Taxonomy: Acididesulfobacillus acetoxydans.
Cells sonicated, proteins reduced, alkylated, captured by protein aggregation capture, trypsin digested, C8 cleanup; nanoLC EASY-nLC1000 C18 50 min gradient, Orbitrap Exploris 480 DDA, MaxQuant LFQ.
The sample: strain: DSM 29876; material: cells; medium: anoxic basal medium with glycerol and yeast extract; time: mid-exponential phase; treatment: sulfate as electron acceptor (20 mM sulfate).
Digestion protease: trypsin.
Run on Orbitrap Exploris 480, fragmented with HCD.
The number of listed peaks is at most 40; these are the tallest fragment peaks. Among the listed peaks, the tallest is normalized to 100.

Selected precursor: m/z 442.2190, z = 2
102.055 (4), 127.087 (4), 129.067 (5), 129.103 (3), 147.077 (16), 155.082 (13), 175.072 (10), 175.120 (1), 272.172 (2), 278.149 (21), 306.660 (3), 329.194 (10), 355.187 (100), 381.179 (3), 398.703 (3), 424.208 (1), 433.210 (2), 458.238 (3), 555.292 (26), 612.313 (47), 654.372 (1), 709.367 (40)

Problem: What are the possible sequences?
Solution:
#1 SSPGPEGPR 99%

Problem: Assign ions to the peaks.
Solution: 102.055 = immonium E; 127.087 = int(PG-28); 147.077 = a2; 155.082 = int(PG); 175.072 = b2; 175.120 = y1; 272.172 = y2; 278.149 = y5^2; 306.660 = y6^2; 329.194 = y3; 355.187 = y7^2; 381.179 = int(PGPE); 398.703 = y8^2; 433.210 = p-18^2; 458.238 = y4; 555.292 = y5; 612.313 = y6; 709.367 = y7

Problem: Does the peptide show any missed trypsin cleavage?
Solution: No missed cleavages.

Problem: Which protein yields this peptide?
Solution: Uncharacterized protein (DEACI_1894, A0A8S0X505), residues 77 to 85.

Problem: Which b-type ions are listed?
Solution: b2.

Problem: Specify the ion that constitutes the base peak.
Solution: Ion y7^2 is the peak at m/z 355.187: the last 7 residues (PGPEGPR), charge 2+.